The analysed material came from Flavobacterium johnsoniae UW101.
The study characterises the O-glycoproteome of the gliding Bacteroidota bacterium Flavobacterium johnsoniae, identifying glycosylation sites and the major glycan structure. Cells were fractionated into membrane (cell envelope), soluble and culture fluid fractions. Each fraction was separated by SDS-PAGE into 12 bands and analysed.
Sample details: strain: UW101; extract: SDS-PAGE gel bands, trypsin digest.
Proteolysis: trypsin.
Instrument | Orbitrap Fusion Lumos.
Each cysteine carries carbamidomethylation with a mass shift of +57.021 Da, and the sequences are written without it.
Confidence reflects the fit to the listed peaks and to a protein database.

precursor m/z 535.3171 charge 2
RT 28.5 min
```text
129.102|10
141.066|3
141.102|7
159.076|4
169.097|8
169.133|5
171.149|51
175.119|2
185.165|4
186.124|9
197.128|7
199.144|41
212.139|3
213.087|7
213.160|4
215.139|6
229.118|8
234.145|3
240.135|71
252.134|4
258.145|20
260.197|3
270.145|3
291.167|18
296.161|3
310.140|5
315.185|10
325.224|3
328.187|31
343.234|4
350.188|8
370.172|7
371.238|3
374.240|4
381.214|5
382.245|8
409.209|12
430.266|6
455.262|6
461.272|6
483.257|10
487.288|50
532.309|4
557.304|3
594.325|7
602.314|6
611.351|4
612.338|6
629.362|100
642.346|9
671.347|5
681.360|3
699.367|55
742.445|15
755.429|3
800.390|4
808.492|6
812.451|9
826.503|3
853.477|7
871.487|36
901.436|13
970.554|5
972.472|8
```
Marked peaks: 260.197 y(2) +LK, 374.240 y(3) +N, 461.272 y(4) +S, 532.309 y(5) +A, 629.362 y(6) +P, 315.185 y(6)^2, 742.445 y(7) +I, 871.487 y(8) +E, 970.554 y(9) +V, 199.144 b(2) +VV, 328.187 b(3) +E, 129.102 y(1)-H2O, 258.145 y(5)-NH3^2, 611.351 y(6)-H2O, 612.338 y(6)-NH3, 853.477 y(8)-H2O, 171.149 a(2), 141.066 internal AS-H2O, 141.102 internal PA-CO, 159.076 internal AS, 169.097 internal PA, 229.118 internal VE, 370.172 internal PASN, 483.257 internal PASNL
Proposed peptide: VVEIPASNLK
Estimated probability: 99%
Elemental formula: C48H84N12O15 | Calculated mass: 1068.6179 Da | Share of listed intensity explained: 50% | Cleavages seen: 8 of 9 | Neutral mass: 1068.620 Da | Order not fixed by the main ion series: L9-K10